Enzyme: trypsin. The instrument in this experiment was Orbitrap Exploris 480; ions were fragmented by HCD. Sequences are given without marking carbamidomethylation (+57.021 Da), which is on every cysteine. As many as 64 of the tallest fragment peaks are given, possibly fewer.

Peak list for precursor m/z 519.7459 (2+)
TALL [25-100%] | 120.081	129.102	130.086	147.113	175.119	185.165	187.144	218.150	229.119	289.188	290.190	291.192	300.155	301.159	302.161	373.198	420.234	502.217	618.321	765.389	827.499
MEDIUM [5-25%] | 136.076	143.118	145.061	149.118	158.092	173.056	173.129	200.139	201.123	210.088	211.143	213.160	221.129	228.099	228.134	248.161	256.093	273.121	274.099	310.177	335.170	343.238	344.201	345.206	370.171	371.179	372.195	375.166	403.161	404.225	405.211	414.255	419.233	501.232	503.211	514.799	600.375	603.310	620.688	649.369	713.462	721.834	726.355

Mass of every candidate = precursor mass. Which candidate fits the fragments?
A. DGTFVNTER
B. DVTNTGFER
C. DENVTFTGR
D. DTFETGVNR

DGTFVNTER, candidate A. Matches (b and y ions) = 5 for A, 1 for B, 1 for C and 1 for D.

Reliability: 99%
Labelled peaks: 175.119 y(1), 618.321 y(5), 765.389 y(6), 120.081 imm F, 256.093 b(3)-H2O, 173.056 b(2), 405.211 y(3), 403.161 b(4)-H2O, 145.061 a(2), 158.092 y(1)-NH3